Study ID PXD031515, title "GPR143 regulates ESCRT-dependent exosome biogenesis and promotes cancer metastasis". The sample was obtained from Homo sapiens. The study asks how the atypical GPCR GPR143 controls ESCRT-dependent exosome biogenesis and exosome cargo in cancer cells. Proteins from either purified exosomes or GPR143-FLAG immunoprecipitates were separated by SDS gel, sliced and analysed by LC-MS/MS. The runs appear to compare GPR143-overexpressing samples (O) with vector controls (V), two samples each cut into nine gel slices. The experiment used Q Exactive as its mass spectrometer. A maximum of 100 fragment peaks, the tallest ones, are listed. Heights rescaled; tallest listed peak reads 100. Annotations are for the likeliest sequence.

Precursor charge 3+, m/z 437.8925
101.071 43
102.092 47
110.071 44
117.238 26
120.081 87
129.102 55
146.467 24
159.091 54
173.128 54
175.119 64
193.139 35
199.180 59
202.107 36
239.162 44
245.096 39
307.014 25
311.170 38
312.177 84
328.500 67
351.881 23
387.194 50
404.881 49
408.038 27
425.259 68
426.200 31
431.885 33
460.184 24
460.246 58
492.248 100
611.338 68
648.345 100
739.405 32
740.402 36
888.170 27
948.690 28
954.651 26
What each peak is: 175.119 y1 +R | 312.177 y2 +H | 425.259 y3 +L | 611.338 y4 +W | 739.405 y5 +Q | 492.248 y7²⁺ +PM(ox) | 328.500 y7³⁺ | 460.246 y7-CH4SO²⁺ | 311.170 b3-H2O | 101.071 a1 | 431.885 precursor-H2O³⁺ | 110.071 imm. H | 159.091 imm. W
Top hit: QSLPM(ox)QWLHR - very high
Mods: oxidation on M5
Elemental formula: C58H90N18O15S
Precursor mass error: +0.2 ppm
Share of listed intensity explained: 44%
From protein: E3 ubiquitin-protein ligase listerin (LTN1, O94822)
Neutral mass: 1310.656 Da
Order not shown by the fragments: Q1-L3, P4-M5